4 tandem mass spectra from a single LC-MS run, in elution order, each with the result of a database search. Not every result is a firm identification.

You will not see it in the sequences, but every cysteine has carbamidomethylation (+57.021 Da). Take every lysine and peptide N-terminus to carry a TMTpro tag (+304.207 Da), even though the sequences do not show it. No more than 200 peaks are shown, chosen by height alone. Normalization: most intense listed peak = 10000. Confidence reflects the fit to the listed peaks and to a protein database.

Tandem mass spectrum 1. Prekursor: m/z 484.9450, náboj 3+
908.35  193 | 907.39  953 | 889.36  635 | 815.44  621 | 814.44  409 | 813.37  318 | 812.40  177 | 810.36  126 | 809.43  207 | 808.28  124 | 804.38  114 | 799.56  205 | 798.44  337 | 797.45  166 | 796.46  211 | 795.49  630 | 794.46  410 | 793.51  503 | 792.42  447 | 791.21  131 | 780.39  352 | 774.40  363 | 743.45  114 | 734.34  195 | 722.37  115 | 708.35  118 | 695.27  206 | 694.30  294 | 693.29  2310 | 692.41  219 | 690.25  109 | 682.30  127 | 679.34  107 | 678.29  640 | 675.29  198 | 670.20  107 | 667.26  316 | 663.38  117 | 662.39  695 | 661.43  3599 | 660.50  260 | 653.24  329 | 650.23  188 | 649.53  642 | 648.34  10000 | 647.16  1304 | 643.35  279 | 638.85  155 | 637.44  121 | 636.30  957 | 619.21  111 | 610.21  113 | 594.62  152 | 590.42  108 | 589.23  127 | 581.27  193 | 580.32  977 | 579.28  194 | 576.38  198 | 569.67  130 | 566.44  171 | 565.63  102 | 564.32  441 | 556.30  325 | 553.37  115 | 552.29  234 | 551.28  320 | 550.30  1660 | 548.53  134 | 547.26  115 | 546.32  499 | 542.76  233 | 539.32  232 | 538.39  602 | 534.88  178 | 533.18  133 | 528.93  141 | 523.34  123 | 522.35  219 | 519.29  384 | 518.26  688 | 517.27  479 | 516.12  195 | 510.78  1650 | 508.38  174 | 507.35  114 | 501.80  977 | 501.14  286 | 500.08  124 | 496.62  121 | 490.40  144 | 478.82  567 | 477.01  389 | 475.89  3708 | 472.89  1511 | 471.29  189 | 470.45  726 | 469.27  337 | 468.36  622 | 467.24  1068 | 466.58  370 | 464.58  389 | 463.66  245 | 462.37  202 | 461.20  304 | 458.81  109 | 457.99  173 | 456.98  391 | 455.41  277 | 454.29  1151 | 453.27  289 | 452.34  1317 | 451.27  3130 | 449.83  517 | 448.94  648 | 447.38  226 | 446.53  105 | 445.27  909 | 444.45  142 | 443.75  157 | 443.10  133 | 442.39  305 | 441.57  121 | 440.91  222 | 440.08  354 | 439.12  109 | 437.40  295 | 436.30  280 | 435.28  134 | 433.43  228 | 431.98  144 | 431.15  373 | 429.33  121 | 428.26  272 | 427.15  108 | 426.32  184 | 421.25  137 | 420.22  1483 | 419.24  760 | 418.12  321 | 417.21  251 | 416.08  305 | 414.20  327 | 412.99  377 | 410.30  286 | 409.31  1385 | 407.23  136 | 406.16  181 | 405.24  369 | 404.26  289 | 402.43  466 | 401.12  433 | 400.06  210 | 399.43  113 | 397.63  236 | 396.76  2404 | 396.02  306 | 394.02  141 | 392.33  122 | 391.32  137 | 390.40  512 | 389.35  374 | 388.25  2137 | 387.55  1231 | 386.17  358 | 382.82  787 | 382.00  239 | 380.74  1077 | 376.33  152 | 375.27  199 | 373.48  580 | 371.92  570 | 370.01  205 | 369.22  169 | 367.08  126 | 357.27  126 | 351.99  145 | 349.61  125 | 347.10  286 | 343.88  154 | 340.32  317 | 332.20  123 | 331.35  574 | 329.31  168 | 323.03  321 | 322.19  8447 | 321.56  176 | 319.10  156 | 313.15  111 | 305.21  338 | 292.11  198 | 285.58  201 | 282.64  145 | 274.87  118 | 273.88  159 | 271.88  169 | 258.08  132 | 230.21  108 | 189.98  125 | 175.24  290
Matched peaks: 451.27 [y1], 564.32 [y2], 661.43 [y3], 388.25 [y4++], 420.22 [b1], 678.29 [b3], 792.42 [b4], 396.76 [b4++], 889.36 [b5], 445.27 [b5++], 501.80 [b6++], 421.25 [b1 isotope], 452.34 [y1 isotope], 662.39 [y3 isotope], 679.34 [b3 isotope]
Rank 1: DEENPLK
Chance of being right: 90%
Lower-ranked matches: none found

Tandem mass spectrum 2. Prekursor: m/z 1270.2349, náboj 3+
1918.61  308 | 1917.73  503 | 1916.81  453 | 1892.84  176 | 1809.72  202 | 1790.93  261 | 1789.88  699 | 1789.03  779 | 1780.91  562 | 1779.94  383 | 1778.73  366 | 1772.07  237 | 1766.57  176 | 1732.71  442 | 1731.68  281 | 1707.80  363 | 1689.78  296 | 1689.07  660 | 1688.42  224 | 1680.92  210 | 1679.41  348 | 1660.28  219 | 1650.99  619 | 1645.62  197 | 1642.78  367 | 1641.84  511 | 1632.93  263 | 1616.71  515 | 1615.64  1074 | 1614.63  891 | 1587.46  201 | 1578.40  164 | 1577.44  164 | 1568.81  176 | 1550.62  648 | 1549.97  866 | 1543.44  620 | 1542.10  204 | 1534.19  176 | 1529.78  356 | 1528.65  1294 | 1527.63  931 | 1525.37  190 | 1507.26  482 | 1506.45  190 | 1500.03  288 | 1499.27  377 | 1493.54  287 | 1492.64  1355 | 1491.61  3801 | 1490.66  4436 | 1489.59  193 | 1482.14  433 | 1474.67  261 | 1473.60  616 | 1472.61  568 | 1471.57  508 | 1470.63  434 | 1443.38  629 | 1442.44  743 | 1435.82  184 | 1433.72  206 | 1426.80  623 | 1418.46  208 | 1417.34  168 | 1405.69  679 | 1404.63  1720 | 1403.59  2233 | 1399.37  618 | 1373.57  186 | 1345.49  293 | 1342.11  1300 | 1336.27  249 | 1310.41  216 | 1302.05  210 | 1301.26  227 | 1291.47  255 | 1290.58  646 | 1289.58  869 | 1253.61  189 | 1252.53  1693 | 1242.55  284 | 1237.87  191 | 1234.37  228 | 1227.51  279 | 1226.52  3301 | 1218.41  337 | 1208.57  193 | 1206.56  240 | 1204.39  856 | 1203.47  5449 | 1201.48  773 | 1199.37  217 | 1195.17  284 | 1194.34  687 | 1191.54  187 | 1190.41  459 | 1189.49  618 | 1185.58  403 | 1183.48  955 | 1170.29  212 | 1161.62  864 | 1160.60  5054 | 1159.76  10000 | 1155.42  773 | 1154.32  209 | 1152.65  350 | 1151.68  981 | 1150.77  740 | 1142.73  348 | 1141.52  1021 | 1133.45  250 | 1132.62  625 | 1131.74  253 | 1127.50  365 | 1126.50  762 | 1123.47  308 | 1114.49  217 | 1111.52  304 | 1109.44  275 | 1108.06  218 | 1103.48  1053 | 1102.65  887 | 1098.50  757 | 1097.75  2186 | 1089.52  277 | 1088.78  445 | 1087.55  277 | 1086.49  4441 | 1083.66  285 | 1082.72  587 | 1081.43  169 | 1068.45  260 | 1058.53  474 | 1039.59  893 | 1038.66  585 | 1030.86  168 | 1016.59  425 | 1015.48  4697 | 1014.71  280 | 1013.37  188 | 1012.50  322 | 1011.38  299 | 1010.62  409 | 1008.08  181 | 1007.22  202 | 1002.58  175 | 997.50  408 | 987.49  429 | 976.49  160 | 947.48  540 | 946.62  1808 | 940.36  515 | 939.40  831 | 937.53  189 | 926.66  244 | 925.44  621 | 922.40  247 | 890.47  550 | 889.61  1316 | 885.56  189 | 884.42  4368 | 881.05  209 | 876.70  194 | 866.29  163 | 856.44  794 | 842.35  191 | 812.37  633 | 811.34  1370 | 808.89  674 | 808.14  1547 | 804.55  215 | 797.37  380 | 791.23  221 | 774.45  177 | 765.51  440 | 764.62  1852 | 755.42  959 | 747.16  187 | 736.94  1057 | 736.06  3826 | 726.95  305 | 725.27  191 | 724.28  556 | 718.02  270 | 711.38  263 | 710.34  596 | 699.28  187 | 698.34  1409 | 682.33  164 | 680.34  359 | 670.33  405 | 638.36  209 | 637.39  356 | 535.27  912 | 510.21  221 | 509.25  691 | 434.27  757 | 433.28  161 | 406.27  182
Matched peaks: 509.25 [y5], 637.39 [y6], 724.28 [y7], 811.34 [y8], 939.40 [y9], 1189.49 [y11], 1470.63 [y14], 736.06 [y14++], 1527.63 [y15], 764.62 [y15++], 1614.63 [y16], 808.14 [y16++], 889.61 [y17++], 946.62 [y18++], 1159.76 [y23++], 1203.47 [y24++], 1549.97 [y30++], 710.34 [b4], 797.37 [b5], 925.44 [b6], 1012.50 [b7], 1126.50 [b8], 1289.58 [b9], 1403.59 [b10], 1490.66 [b11], 1731.68 [b14], 1916.81 [b16], 1097.75 [b18++], 1102.65 [y10 or y22-NH3++], 510.21 [y5 isotope], 711.38 [b4 isotope], 725.27 [y7 isotope], 812.37 [y8 isotope], 940.36 [y9 isotope], 1013.37 [b7 isotope], 1127.50 [b8 isotope], 1190.41 [y11 isotope], 1290.58 [b9 isotope], 1404.63 [b10 isotope], 1491.61 [b11 isotope], 1615.64 [y16 isotope], 1917.73 [b16 isotope]
Rank 1: QGGYSQSNYNSPGSGQNYSGPPSSYQSSQGGYGR isolated at M+1
Chance of being right: 30%
Lower-ranked matches: QGGYSQSNYN[Deamidated]SPGSGQNYSGPPSSYQSSQGGYGR 20%; QGGYSQSNYNSPGSGQN[Deamidated]YSGPPSSYQSSQGGYGR 20%; QGGYSQSNYNSPGSGQNYSGPPSSYQ[Deamidated]SSQGGYGR 10%

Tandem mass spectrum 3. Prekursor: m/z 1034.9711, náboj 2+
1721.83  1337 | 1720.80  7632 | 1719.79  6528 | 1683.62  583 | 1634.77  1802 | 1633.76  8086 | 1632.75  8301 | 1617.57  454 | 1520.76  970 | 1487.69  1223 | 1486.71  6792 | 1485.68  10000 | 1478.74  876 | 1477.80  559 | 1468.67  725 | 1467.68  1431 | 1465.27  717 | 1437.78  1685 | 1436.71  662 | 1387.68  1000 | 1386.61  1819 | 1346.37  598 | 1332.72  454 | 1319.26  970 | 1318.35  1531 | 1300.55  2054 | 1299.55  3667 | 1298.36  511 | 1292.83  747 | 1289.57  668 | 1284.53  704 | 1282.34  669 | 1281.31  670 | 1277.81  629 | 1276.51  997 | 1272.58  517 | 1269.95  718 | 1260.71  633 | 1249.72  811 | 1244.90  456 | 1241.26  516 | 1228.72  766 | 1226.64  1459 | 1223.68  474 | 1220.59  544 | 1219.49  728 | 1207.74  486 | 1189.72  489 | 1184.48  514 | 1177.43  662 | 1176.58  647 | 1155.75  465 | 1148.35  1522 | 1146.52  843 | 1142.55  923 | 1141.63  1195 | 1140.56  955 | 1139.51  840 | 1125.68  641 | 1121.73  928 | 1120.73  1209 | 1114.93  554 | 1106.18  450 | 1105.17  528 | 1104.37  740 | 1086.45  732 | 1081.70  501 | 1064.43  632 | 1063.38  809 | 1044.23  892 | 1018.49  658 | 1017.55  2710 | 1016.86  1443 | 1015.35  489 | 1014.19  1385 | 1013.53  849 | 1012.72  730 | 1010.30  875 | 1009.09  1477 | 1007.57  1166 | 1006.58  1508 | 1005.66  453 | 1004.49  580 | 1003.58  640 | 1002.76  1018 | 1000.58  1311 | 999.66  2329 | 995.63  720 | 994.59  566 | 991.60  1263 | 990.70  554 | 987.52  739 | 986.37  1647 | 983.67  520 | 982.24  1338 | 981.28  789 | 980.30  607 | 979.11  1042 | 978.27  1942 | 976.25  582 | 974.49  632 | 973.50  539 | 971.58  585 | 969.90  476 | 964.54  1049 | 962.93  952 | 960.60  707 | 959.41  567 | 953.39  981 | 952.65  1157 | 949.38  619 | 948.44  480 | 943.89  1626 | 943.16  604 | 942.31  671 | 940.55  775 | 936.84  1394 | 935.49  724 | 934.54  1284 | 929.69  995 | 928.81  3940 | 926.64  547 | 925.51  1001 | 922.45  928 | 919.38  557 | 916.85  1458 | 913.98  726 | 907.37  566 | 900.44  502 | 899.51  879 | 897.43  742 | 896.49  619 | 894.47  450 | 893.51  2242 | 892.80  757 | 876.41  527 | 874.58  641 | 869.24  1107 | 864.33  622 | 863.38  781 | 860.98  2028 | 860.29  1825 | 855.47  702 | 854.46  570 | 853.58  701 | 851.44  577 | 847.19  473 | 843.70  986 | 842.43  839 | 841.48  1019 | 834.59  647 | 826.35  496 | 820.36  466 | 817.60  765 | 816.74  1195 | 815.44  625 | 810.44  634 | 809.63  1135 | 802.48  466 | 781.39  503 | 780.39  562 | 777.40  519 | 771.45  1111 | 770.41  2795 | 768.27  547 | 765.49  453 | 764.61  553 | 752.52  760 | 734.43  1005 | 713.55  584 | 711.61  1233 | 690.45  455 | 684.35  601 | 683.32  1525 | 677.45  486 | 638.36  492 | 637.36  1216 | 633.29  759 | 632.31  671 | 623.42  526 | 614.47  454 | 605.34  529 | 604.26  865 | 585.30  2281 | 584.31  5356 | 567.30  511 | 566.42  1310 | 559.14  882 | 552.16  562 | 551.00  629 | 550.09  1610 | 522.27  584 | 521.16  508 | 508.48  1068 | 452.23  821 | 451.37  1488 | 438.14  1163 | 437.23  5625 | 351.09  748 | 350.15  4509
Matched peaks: 350.15 [y3], 437.23 [y4], 584.31 [y5], 683.32 [y6], 770.41 [y7], 841.48 [y8], 1617.57 [y15], 897.43 [b5], 1141.63 [b7], 1299.55 [b9], 1386.61 [b10], 1485.68 [b11], 1632.75 [b12], 1719.79 [b13], 1467.68 [b11-H2O], 351.09 [y3 isotope], 438.14 [y4 isotope], 585.30 [y5 isotope], 684.35 [y6 isotope], 771.45 [y7 isotope], 1142.55 [b7 isotope], 1300.55 [b9 isotope], 1387.68 [b10 isotope], 1486.71 [b11 isotope], 1633.76 [b12 isotope], 1720.80 [b13 isotope]
Rank 1: FDSNEEDSASVFSPSF
Chance of being right: 99%
Lower-ranked matches: none found

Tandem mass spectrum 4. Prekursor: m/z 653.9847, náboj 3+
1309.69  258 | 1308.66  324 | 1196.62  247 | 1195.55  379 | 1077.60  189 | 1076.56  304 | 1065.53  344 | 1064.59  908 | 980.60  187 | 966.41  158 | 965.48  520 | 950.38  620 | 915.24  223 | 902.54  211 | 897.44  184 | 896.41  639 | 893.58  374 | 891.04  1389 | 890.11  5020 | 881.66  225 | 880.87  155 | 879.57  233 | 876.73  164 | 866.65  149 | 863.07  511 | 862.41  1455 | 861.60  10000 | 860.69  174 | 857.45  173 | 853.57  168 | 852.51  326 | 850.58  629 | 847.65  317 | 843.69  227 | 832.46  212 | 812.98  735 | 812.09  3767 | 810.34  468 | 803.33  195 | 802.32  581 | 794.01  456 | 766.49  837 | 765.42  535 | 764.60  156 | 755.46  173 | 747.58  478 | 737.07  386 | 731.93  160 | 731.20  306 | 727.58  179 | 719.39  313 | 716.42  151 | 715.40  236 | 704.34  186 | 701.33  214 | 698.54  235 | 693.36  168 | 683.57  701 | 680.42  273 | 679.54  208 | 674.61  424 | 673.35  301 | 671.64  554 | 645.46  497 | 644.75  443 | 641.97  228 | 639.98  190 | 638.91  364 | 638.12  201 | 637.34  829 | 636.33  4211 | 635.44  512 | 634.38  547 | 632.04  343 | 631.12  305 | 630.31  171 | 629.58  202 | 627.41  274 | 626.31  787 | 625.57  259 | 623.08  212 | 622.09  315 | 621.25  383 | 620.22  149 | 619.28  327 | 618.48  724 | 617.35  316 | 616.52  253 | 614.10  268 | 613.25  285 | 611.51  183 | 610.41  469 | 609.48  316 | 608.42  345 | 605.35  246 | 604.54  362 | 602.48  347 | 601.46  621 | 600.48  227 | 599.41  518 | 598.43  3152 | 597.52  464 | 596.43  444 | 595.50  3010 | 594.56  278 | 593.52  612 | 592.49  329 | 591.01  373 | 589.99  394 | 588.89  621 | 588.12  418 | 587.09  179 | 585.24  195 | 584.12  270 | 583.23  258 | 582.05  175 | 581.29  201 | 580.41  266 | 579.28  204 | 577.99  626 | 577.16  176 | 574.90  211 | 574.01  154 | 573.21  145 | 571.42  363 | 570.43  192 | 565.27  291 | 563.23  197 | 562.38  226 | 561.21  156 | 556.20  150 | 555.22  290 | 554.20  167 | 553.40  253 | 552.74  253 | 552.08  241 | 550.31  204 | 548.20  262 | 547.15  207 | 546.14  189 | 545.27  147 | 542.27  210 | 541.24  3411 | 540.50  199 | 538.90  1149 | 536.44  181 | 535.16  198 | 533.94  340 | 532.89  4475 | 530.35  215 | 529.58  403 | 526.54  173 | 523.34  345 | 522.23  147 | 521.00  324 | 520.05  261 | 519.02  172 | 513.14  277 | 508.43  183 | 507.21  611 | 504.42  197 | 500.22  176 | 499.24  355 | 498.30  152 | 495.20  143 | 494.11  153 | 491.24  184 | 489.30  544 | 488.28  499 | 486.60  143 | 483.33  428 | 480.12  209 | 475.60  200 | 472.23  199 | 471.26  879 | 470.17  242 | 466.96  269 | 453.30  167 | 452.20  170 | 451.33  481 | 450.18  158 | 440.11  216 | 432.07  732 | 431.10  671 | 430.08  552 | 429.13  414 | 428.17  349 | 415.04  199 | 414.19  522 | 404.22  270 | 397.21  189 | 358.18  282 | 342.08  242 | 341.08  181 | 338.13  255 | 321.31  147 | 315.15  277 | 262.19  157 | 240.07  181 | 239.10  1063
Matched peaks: 239.10 [y2], 338.13 [y3], 595.50 [y5], 765.42 [y7], 896.41 [y8], 719.39 [b4], 850.58 [b5], 965.48 [b6], 1064.59 [b7], 532.89 [b7++], 1195.55 [b8], 598.43 [b8++], 1308.66 [b9], 812.09 [b12++], 861.60 [b13++], 890.11 [b14++], 596.43 [y5 isotope], 897.44 [y8 isotope], 966.41 [b6 isotope], 1065.53 [b7 isotope], 1196.62 [b8 isotope], 1309.69 [b9 isotope]
Rank 1: VADEMDVMLGQEVGY
Chance of being right: 90%
Lower-ranked matches: none found

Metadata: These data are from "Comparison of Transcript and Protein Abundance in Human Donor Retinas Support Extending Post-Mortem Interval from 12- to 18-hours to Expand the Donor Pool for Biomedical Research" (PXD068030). Species of origin: Homo sapiens. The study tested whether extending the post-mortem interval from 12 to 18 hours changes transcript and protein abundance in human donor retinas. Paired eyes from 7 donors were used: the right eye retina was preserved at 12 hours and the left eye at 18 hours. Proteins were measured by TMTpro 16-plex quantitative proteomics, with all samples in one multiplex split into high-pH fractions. Conditions of this sample: material: retina (macular punch inferior to fovea); mixed in multiplex: post-mortem interval 12 h and 18 h, 7 donors; fraction: high pH fraction 20% acetonitrile. The protease used was trypsin. Fragment spectra were generated by CID and measured on Orbitrap Eclipse. Fragment m/z values are accurate only to about 0.5.